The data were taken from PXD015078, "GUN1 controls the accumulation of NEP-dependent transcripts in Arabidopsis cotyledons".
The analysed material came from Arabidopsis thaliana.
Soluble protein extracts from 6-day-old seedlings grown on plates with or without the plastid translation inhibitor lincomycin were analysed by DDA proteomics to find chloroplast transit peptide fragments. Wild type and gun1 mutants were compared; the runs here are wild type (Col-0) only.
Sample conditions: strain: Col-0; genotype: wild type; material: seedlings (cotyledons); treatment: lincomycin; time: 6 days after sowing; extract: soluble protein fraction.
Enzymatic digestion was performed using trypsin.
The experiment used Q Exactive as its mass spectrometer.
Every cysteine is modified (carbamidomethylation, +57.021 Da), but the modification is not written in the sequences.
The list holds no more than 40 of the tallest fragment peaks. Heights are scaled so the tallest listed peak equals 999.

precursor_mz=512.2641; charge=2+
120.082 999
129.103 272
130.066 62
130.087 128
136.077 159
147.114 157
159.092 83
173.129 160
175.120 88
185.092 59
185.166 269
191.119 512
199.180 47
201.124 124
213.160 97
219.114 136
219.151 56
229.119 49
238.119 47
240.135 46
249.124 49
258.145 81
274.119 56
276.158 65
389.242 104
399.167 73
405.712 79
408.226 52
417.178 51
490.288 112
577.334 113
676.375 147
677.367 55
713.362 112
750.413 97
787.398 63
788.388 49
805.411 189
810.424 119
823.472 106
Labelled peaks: y1 +K = 147.114, y2 +E = 276.158, y3 +L = 389.242, y4 +T = 490.288, y5 +W = 676.375, y6 +E = 805.411, b2 +AF = 219.114, y1-H2O = 129.103, y1-NH3 = 130.087, y2-H2O = 258.145, y6-H2O = 787.398, y6-NH3 = 788.388, a2 = 191.119, internal-EWT-H2O = 399.167, internal-EWT = 417.178, imm F = 120.082, imm W = 159.092
Proposed peptide: AFEWTLEK - very high, 99%
Chemical formula: C49H70N10O14 | Theoretical neutral mass: 1022.5073 Da | Mass error: +6.2 ppm | Matched intensity: 61% | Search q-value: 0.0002 | Neutral mass: 1022.514 Da | Order not shown by the fragments: A1-F2